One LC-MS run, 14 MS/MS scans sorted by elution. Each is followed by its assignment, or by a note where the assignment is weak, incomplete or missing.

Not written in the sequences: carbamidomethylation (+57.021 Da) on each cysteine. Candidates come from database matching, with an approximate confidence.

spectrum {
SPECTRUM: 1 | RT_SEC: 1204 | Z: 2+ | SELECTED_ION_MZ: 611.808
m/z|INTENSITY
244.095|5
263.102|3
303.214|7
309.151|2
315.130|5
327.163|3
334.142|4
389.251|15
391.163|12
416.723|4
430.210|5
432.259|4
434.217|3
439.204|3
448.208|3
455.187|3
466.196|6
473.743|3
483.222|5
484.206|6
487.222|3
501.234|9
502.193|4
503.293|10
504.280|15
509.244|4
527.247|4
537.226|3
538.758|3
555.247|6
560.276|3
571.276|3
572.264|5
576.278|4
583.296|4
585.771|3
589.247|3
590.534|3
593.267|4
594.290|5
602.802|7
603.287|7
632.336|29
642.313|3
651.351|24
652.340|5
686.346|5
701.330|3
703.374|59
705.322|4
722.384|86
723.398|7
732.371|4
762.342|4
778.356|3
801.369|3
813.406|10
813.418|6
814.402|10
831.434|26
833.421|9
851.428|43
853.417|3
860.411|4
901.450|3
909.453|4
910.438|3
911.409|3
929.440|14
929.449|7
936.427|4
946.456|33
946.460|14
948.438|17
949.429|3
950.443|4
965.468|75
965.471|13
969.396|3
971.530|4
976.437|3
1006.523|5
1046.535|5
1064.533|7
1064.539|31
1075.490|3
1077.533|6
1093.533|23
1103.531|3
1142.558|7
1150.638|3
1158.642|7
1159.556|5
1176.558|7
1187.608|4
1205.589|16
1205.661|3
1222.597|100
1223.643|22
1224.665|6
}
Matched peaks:
  389.251 y4
  504.280 y5 +D
  651.351 y6 +F
  722.384 y7 +A
  851.428 y8 +Q[+0.9840]
  965.468 y9 +N
  1064.539 y10 +V
  583.296 y11^2+ +T
  501.234 b5
  572.264 b6 +A
  538.758 b11^2+
  833.421 y8-18
  948.438 y9-17
  1046.535 y10-18
  483.222 b5-18
  484.206 b5-17
  555.247 b6-17
  701.330 b7-18
  602.802 precursor-18^2+
  603.287 precursor-17^2+
  315.130 int. NQ[+0.9840]A
  334.142 int. AFD
  391.163 int. AFDG
Putative IDs: {"GTVNQ[+0.9840]AFDGKGK": "99%"}
Explained intensity: 39% | Observed mass: 1221.601 Da | Residues whose order the peaks leave open: G9-G11

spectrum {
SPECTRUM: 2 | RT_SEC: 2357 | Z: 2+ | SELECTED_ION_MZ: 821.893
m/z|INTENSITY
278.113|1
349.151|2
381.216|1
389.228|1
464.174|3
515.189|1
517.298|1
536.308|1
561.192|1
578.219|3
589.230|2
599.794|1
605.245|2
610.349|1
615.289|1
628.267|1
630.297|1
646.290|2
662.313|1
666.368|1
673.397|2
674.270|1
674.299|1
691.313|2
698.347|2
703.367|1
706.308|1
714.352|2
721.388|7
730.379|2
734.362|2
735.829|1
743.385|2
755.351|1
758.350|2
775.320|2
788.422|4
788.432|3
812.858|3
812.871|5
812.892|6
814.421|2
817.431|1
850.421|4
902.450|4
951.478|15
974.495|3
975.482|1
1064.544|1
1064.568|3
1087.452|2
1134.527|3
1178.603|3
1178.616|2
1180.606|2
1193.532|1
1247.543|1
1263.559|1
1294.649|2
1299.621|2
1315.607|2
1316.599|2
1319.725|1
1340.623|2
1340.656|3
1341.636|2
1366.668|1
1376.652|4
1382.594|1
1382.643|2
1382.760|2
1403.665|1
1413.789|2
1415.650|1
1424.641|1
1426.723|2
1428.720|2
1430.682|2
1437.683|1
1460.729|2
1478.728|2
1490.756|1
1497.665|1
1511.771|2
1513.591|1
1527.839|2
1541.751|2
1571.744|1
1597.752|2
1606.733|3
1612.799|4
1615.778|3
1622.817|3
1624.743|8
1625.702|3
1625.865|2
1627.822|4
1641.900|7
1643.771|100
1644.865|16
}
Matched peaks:
  536.308 y4
  721.388 y6 +GQ
  850.421 y7 +E
  951.478 y8 +T
  1064.568 y9 +I
  1178.603 y10 +N
  1478.728 y13 +NAD
  278.113 b2 +YN
  349.151 b3 +A
  464.174 b4 +D
  578.219 b5 +N
  691.313 b6 +I
  703.367 y6-18
  561.192 b5-17
  674.270 b6-17
  775.320 b7-17
  812.871 precursor-17^2+
Putative IDs: {"YNADNITEGQELFK picked at isotope +1": "99%"}
Explained intensity: 16% | Observed mass: 1641.771 Da (M+1 peak) | Residues whose order the peaks leave open: G9-Q10, E11-K14

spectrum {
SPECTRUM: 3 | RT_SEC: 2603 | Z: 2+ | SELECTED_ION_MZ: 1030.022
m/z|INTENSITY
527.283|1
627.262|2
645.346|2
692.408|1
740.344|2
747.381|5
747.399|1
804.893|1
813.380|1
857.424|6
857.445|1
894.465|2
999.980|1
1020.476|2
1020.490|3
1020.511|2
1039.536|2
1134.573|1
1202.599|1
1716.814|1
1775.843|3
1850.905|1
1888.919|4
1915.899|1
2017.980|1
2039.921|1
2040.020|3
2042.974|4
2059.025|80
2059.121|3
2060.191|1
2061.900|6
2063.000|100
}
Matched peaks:
  645.346 y5
  857.424 y7 +PD
  1020.490 y8 +Y
  1775.843 y17
  1888.919 y18 +I
  527.283 b6
  813.380 b10
  1039.536 b12 +II
  1202.599 b13 +Y
  2059.025 precursor
Putative IDs: {"AVIGGEGN[+0.9840]GGIIYPDLHYGR": "65%"}
Observed mass: 2058.029 Da

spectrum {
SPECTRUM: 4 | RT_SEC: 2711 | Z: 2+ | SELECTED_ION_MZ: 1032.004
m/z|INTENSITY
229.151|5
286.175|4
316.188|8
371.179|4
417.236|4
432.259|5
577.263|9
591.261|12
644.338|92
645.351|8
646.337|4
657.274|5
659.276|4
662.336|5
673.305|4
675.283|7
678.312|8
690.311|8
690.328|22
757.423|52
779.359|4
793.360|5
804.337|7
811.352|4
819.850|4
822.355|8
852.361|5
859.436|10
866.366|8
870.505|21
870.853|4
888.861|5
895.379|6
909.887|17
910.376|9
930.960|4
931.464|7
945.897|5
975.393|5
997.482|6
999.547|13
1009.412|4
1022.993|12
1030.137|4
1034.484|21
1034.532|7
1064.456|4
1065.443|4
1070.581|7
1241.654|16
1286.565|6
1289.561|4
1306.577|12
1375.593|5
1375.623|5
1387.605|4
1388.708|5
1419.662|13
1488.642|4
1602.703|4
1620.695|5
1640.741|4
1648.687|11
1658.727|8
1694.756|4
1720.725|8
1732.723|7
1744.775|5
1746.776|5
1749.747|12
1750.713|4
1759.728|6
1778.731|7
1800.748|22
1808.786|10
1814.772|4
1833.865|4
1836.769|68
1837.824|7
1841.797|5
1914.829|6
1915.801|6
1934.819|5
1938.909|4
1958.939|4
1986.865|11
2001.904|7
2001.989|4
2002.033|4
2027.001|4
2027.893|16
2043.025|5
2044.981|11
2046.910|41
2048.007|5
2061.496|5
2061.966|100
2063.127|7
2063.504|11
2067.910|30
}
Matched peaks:
  432.259 y4
  644.338 y6 +PD
  757.423 y7 +L
  870.505 y8 +I
  999.547 y9 +E
  1070.581 y10 +A
  1241.654 y12 +GN
  1388.708 y13 +F
  930.960 y17^2+
  675.283 b6
  822.355 b7 +F
  1064.456 b10 +GNA
  1306.577 b12 +EI
  1419.662 b13 +L
  1744.775 y16-17
  657.274 b6-18
  804.337 b7-18
  975.393 b9-18
  1289.561 b12-17
  1022.993 precursor-18^2+
  931.464 y17^2+ M+1
Putative IDs: {"TTVQ[+0.9840]DEFGNAEILPDGTVR": "95%"}
Explained intensity: 29% | Observed mass: 2061.993 Da | Residues whose order the peaks leave open: V3-E6, G8-N9, P14-D15, G16-R19

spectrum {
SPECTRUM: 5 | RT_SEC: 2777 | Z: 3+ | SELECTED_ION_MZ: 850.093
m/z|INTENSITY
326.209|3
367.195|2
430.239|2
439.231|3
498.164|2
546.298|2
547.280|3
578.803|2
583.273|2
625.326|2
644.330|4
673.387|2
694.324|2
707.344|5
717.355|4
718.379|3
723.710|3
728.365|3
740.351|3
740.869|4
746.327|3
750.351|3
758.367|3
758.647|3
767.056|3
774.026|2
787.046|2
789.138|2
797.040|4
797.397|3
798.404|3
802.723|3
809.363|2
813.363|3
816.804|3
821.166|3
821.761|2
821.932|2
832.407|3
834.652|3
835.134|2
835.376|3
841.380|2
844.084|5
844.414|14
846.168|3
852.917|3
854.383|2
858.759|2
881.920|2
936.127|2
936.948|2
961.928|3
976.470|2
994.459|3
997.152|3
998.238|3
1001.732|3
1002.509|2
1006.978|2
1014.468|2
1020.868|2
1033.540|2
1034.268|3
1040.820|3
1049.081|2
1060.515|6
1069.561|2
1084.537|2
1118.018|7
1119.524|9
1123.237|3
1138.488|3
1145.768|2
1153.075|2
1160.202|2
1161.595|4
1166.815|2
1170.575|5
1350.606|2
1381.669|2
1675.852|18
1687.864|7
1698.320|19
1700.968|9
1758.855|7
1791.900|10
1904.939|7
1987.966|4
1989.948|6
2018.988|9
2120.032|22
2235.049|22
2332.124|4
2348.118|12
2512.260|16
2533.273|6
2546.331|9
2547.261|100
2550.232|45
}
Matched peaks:
  717.355 y6
  1675.852 y15
  1904.939 y17 +NN[+0.9840]
  2018.988 y18 +N
  2120.032 y19 +T
  1060.515 y19^2+
  2235.049 y20 +D
  1118.018 y20^2+
  2348.118 y21 +L
  644.330 b6
  758.367 b7 +N
  1170.575 b11
  976.470 y8-17
  740.351 b7-18
  844.084 precursor-18^3+
  844.414 precursor-17^3+
Putative IDs: {"SLLDTNNN[+0.9840]PVTGNLTYLGHAYNR": "50%", "SLLDTNNNPVTGN[+0.9840]LTYLGHAYNR": "10%"}
Observed mass: 2547.257 Da

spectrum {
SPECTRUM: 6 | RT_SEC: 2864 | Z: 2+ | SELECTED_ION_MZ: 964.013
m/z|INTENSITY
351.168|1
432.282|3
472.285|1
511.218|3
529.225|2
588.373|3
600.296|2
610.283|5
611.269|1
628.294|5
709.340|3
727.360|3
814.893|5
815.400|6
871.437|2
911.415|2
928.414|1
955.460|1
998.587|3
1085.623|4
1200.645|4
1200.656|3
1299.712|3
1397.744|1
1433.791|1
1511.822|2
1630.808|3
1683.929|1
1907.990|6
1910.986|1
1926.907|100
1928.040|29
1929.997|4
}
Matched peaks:
  432.282 y4
  588.373 y6 +GV
  998.587 y10
  1085.623 y11 +S
  1200.645 y12 +D
  1299.712 y13 +V
  529.225 b5
  628.294 b6 +V
  727.360 b7 +V
  511.218 b5-18
  610.283 b6-18
  611.269 b6-17
  911.415 b9-18
  600.296 a6
Putative IDs: {"EN[+0.9840]GINVVDSPAEIGVTIAK": "70%", "ENGIN[+0.9840]VVDSPAEIGVTIAK": "10%"}
Observed mass: 1926.011 Da

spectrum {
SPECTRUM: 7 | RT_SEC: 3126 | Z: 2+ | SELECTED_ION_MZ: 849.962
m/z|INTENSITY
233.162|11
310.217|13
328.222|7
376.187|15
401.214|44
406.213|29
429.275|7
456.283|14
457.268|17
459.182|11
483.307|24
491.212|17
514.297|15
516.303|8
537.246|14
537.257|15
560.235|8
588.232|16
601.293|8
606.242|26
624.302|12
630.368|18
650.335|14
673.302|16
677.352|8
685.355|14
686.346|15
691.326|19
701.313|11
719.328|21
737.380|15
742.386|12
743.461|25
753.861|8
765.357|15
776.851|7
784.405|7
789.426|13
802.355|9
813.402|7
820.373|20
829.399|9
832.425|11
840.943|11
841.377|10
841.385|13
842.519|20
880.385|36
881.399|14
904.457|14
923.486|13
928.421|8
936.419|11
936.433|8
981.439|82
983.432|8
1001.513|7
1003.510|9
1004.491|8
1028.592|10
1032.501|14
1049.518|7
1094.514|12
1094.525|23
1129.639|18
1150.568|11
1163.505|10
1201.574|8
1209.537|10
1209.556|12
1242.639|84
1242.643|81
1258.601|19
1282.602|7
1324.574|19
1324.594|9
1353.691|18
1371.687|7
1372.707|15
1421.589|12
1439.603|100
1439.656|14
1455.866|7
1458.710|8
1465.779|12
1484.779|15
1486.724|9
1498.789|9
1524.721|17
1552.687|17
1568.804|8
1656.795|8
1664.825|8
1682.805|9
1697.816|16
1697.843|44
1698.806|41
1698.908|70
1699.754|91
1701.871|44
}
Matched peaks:
  401.214 y3 +PER
  514.297 y4 +L
  789.426 y6 +FQ
  904.457 y7 +D
  1032.501 y8 +Q
  1242.643 y10 +PI
  1371.687 y11 +Q[+0.9840]
  686.346 y11^2+
  1484.779 y12 +L
  328.222 b3 +ITL
  457.268 b4 +Q[+0.9840]
  1353.691 y11-18
  677.352 y11-18^2+
  1568.804 y13-17
  784.405 y13-18^2+
  310.217 b3-18
  840.943 precursor-18^2+
  1698.908 precursor
Putative IDs: {"ITLQ[+0.9840]PIQDFQLPER": "98%"}
Explained intensity: 20% | Observed mass: 1697.909 Da | Residues whose order the peaks leave open: I1-T2, P5-I6, F9-Q10, P12-R14

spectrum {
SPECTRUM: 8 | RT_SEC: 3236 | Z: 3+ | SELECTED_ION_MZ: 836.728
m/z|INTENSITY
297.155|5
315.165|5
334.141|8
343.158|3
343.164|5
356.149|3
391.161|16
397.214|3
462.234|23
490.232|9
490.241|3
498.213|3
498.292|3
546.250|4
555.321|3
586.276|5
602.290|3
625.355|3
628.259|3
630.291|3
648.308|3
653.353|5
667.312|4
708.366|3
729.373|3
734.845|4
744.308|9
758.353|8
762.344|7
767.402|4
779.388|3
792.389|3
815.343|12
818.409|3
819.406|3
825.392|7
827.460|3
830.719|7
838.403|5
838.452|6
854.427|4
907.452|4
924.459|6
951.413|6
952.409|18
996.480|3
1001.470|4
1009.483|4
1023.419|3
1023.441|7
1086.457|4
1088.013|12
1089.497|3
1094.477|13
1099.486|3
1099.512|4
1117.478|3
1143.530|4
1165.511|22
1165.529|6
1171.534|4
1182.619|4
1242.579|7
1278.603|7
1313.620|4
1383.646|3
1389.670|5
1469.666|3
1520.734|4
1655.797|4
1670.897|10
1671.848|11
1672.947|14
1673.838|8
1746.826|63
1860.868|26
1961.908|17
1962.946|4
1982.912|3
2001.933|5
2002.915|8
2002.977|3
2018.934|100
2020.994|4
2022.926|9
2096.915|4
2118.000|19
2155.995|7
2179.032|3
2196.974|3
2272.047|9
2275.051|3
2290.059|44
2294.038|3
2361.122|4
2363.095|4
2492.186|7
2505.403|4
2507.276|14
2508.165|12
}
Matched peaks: no ion series assigned
Putative IDs: unknown
Observed mass: 2507.162 Da

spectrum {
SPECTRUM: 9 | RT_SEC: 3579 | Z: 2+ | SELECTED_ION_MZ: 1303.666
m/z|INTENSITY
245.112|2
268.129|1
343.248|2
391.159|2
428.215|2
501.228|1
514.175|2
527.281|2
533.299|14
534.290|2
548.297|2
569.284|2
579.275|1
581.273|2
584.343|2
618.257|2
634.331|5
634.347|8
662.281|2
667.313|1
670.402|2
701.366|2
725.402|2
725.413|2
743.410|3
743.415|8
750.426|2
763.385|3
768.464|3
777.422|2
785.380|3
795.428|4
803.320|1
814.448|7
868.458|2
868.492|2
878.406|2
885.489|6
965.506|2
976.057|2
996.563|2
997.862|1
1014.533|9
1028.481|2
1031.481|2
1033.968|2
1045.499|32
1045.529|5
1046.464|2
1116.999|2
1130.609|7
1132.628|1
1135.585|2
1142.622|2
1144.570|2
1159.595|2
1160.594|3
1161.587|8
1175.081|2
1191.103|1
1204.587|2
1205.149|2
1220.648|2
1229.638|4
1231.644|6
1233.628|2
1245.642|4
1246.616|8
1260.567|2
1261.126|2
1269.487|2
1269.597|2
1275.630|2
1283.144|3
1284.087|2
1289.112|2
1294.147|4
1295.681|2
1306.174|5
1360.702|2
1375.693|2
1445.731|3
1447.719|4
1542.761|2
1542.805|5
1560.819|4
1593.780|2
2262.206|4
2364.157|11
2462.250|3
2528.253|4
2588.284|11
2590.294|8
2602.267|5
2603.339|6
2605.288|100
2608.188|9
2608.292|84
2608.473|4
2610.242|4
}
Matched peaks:
  533.299 y5
  634.347 y6 +T
  763.385 y7 +E
  878.406 y8 +N[+0.9840]
  1159.595 y11 +LPA
  1246.616 y12 +S
  1445.731 y14 +AQ
  1045.529 y20^2+
  743.410 b7
  814.448 b8 +A
  885.489 b9 +A
  1014.533 b10 +E
  1161.587 b11 +F
  1360.702 b13 +AQ
  1447.719 b14 +S
  1560.819 b15 +L
  1028.481 y10-18
  1229.638 y24-17^2+
  725.402 b7-18
  868.458 b9-17
  1144.570 b11-17
  1542.805 b15-18
Putative IDs: {"MVNATLLAAEFAQSLPAN[+0.9840]ETPSTTK": "90%", "MVNATLLAAEFAQSLPANETPSTTK picked at isotope +1": "5%"}
Explained intensity: 20% | Observed mass: 2605.317 Da | Residues whose order the peaks leave open: M1-T5, A12-Q13, P16-A17, P21-K25

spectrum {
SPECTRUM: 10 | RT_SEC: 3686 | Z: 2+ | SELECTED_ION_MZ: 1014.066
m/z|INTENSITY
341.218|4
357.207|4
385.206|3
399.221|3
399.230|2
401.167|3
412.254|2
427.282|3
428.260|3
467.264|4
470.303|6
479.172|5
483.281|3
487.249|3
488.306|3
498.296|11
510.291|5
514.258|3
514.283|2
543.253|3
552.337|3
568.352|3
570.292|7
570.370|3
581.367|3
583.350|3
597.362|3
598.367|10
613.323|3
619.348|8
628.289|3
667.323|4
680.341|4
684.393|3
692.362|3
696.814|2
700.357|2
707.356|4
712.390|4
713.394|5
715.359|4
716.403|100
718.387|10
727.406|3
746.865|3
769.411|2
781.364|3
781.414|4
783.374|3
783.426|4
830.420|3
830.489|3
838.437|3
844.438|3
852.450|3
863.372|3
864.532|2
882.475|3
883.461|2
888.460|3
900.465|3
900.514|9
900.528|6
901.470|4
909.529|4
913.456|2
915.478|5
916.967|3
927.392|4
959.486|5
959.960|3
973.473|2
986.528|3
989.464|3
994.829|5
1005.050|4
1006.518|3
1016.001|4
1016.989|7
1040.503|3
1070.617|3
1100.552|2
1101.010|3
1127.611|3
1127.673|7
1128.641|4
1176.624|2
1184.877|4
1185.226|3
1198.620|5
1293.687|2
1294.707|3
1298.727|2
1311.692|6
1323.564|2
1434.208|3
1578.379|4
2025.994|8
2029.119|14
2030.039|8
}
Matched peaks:
  488.306 y4
  619.348 y5 +M
  716.403 y6 +P
  900.528 y8 +AI
  1070.617 y10 +GI
  498.296 b5
  597.362 b6 +V
  712.390 b7 +N[+0.9840]
  900.465 b9 +ST
  1127.611 b12 +GGI
  1198.620 b13 +A
  1311.692 b14 +I
  357.207 y3-18
  470.303 y4-18
  1298.727 y13-17
  707.356 y14-17^2+
  781.414 b8-18
  1293.687 b14-18
  1294.707 b14-17
  684.393 a7
  1005.050 precursor-18^2+
  401.167 int. DAVN[+0.9840]
  570.292 int. PMLLD
Putative IDs: {"VVLDAVN[+0.9840]STGGIAIPMLLDK": "98%"}
Explained intensity: 41% | Observed mass: 2026.117 Da | Residues whose order the peaks leave open: V1-A5, S8-T9, G11-I12, L17-K20

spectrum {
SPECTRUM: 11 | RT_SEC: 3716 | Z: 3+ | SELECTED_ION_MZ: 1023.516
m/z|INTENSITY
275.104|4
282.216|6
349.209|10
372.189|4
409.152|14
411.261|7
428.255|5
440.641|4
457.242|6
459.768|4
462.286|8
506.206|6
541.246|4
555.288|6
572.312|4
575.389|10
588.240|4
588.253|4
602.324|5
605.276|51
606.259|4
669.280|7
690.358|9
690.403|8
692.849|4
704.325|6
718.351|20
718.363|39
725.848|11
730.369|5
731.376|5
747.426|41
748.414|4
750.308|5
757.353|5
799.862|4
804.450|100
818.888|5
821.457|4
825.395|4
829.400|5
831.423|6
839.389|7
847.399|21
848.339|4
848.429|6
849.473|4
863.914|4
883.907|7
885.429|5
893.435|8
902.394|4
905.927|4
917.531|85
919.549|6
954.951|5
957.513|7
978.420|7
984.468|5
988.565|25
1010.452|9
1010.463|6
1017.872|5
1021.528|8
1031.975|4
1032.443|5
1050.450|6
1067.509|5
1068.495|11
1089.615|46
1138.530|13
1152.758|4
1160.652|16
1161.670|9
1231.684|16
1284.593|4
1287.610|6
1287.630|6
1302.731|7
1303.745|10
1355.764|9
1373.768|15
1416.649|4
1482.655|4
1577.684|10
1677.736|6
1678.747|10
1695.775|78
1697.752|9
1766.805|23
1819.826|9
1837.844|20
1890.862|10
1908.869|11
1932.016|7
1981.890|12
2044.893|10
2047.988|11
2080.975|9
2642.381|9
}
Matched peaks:
  349.209 y3 +TTK
  462.286 y4 +L
  690.403 y6 +DL
  747.426 y7 +G
  804.450 y8 +G
  917.531 y9 +I
  988.565 y10 +A
  1089.615 y11 +T
  1160.652 y12 +A
  1231.684 y13 +A
  1302.731 y14 +A
  1373.768 y15 +A
  409.152 b3 +MNY
  506.206 b4 +P
  605.276 b5 +V
  718.363 b6 +I
  847.399 b7 +E
  1010.463 b8 +Y
  1138.530 b9 +Q
  1482.655 b13
  1695.775 b15 +NV
  1766.805 b16 +A
  1837.844 b17 +A
  1908.869 b18 +A
  2080.975 b20 +AT
  572.312 y12-17^2+
  1355.764 y15-18
  1021.528 y22-17^2+
  2642.381 y27-18
  588.253 b5-17
  829.400 b7-18
  1677.736 b15-18
  1678.747 b15-17
  1819.826 b17-18
  1890.862 b18-18
  1303.745 y14 M+1
Putative IDs: {"MNYPVIEYQTN[+0.9840]GANVAAAATAIGGDLLTTK": "90%"}
Explained intensity: 65% | Observed mass: 3067.526 Da | Residues whose order the peaks leave open: M1-Y3, T10-A13, N14-V15, D25-L26, T28-K30

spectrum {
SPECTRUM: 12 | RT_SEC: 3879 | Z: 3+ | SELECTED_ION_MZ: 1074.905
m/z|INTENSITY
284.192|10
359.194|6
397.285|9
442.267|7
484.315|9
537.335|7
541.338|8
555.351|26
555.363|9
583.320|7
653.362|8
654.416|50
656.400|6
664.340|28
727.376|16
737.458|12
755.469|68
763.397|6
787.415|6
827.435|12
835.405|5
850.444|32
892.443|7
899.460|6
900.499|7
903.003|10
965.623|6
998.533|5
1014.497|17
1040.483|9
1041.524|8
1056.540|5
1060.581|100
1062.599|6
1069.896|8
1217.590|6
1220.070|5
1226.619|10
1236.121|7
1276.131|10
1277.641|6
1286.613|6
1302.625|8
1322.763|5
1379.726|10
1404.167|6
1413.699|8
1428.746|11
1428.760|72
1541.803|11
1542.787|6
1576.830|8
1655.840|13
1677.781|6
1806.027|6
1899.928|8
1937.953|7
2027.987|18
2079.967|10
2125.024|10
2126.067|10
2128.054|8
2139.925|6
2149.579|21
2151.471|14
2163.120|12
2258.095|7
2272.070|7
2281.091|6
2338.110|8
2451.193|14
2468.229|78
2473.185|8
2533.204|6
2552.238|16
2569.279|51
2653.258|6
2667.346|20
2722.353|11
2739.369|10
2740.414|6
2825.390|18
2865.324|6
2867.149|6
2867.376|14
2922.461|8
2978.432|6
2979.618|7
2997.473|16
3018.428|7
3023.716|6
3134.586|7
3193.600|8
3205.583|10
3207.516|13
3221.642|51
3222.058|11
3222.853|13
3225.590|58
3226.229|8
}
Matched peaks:
  664.340 y5
  850.444 y7 +SV
  1060.581 y9 +PI
  1428.746 y13
  1542.787 y14 +N
  1899.928 y17 +NEN
  2027.987 y18 +Q
  1014.497 y18^2+
  2258.095 y20 +MV
  2468.229 y22 +PI
  2569.279 y23 +T
  2739.369 y25 +AV
  1413.699 y26^2+ +S
  397.285 b4
  484.315 b5 +S
  555.351 b6 +A
  654.416 b7 +V
  755.469 b8 +T
  2163.120 b21
  2451.193 y22-17
  2552.238 y23-17
  1276.131 y23-18^2+
  2722.353 y25-17
  2922.461 y27-17
  3134.586 y29-17
  537.335 b6-18
  737.458 b8-18
  359.194 int. SAVT
Putative IDs: {"AVLISAVTPIMVQNENNPN[+0.9840]GVPISVFNDIR": "75%", "AVLISAVTPIMVQN[+0.9840]ENNPNGVPISVFNDIR": "10%"}
Observed mass: 3221.693 Da

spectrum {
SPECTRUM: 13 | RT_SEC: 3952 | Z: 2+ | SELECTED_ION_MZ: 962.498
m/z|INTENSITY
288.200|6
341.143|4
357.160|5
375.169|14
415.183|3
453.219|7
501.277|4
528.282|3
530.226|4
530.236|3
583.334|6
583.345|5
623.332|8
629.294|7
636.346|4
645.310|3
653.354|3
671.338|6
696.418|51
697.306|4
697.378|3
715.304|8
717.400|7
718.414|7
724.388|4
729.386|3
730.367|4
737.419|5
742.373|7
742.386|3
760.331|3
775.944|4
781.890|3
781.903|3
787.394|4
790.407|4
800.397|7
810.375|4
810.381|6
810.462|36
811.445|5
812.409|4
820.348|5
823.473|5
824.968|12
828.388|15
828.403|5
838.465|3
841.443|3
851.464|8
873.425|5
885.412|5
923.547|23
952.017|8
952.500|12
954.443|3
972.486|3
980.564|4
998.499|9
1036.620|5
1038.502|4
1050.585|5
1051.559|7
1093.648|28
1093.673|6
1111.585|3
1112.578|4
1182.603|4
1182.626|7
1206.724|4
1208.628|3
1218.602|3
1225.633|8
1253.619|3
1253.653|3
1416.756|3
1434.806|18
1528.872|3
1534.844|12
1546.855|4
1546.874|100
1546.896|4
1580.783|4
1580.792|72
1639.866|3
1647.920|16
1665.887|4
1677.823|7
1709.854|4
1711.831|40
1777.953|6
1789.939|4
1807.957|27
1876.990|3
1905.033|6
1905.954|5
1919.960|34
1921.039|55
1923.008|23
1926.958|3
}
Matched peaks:
  623.332 y5
  724.388 y6 +T
  952.500 y8 +LN[+0.9840]
  1051.559 y9 +V
  1182.603 y10 +M
  1253.653 y11 +A
  742.373 y13^2+ +TE
  1580.792 y14 +P
  1711.831 y15 +M
  671.338 b6
  742.386 b7 +A
  873.425 b8 +M
  972.486 b9 +V
  781.890 y14-18^2+
Putative IDs: {"VIMPTEAMVLN[+0.9840]TFESIK": "80%"}
Observed mass: 1922.981 Da

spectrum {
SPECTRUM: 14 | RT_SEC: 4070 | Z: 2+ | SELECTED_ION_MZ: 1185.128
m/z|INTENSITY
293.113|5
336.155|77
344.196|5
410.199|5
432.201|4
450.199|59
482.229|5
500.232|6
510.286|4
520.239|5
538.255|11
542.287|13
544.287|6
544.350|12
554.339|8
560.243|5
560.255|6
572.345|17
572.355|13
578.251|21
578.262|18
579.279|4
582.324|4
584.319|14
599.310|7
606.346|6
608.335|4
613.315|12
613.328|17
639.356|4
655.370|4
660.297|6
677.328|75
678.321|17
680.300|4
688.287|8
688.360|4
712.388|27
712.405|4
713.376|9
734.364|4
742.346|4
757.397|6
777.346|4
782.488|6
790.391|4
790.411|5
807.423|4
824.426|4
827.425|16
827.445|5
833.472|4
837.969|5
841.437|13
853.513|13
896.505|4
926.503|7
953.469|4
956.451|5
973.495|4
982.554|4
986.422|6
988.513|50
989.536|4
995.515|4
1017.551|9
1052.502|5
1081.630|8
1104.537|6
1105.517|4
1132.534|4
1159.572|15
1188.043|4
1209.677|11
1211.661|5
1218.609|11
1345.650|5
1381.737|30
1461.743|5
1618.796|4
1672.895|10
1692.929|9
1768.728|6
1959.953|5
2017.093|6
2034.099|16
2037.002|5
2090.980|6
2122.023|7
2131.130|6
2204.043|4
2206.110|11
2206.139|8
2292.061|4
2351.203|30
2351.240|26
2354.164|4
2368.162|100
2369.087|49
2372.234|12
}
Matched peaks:
  336.155 y3 +PGY
  450.199 y4 +N
  578.262 y5 +Q
  677.328 y6 +V
  790.411 y7 +I
  988.513 y9 +PT
  1159.572 y11 +GN
  572.345 b5
  782.488 b7 +PL
  853.513 b8 +A
  982.554 b9 +E
  1081.630 b10 +V
  1381.737 b13 +Q[+0.9840]GN
  1692.929 b16 +PTI
  2034.099 b19 +VQN
  2131.130 b20 +P
  660.297 y6-17
  344.196 b3-18
  554.339 b5-18
  1461.743 b14-17
  2017.093 b19-17
  544.350 a5
Putative IDs: {"FTLPIPLAEVQ[+0.9840]GNPTIVQNPGY": "90%", "FTLPIPLAEVQGN[+0.9840]PTIVQNPGY": "5%"}
Explained intensity: 38% | Observed mass: 2368.241 Da | Residues whose order the peaks leave open: F1-I5, P6-L7, G12-N13, P14-T15, G21-Y22

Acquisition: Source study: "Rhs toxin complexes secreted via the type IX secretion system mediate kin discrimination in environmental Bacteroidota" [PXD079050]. The sample originates from Chryseobacterium nematophagum. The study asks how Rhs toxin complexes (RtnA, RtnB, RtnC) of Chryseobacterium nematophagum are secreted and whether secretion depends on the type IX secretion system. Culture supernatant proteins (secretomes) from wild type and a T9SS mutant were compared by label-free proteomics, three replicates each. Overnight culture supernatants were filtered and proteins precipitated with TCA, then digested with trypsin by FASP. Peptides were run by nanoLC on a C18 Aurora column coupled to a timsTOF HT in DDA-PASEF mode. The sample: material: culture supernatant (secreted proteins); time: overnight culture; extract: TCA precipitation. Digestion: trypsin. Acquisition was done on timsTOF HT.